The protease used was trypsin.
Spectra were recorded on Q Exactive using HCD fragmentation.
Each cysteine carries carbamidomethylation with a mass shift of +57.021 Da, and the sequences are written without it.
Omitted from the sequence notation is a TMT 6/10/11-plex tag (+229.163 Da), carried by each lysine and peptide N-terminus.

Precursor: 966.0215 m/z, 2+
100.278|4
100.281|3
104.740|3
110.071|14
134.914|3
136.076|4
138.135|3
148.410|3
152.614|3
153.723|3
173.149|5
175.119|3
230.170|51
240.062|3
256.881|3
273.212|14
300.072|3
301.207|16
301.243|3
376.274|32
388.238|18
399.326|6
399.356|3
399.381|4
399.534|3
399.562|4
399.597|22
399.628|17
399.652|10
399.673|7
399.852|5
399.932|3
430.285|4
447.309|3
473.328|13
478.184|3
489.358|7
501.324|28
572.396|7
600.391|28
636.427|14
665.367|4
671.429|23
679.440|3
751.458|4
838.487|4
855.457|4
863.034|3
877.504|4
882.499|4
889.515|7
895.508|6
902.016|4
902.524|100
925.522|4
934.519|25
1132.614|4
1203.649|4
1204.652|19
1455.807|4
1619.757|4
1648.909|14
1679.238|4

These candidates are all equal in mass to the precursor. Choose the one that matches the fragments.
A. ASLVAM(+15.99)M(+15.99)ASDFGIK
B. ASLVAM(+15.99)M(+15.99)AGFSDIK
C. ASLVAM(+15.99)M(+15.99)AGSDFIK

Pick C, ASLVAM(+15.99)M(+15.99)AGSDFIK.

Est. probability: 99%
Annotated peaks:
cleaved tag	230.17
y1	376.27
b3	501.32
b4	600.39
b5	671.43
b2	388.24
b1	301.21
y3	636.43
a1	273.21
a3	473.33
y2	489.36
a4	572.40
y6	895.51
y5	838.49
y4	751.46
y6-H2O	877.50